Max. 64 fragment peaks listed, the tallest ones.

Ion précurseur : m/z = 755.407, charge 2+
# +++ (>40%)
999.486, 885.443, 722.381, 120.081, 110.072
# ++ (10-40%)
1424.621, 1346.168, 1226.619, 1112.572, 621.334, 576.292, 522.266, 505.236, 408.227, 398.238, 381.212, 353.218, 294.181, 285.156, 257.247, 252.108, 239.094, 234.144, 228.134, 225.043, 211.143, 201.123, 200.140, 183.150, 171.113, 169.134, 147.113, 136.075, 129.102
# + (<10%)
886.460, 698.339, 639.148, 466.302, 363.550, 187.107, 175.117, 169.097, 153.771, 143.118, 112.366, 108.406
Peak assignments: y8 (999.49), F immonium (120.08), y7 (885.44), y6 (722.38), y1-H2O (129.10), Y immonium (136.08), y1 (147.11), y9 (1112.57), int. IN (228.13), y4 (522.27), y10 (1226.62), y5 (621.33), int. IN-CO (200.14), int. GIN (285.16), b4-NH3 (381.21), b4 (398.24), y2 (294.18), b2 (171.11), y4-NH3 (505.24), int. TV (201.12), y3 (408.23), a2 (143.12)
Proposed sequence: LGINLNYTVNNFK
Posterior probability: 99%
PTMs: none
Calculated monoisotopic mass: 1508.7987 Da
Intensity explained: 67%
Bond coverage: 11 of 12
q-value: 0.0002
Source protein: Calcineurin-like phosphoesterase (SAMN05444388_102505, A0A1M5JGP1)
Location: 915-927

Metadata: Species: Flavobacterium johnsoniae. Experimental condition: strain: CJ1827 (streptomycin-resistant derivative of ATCC 17061); material: cell lysate; medium: Casitone Yeast Extract (CYE); extract: anti-GFP co-immunoprecipitation after DSSO cross-linking. Proteolytic enzyme: trypsin. For these measurements the instrument was Q Exactive Plus. Peaks come from MaxQuant's processed lists, in which most multiply charged fragments are given as 1+.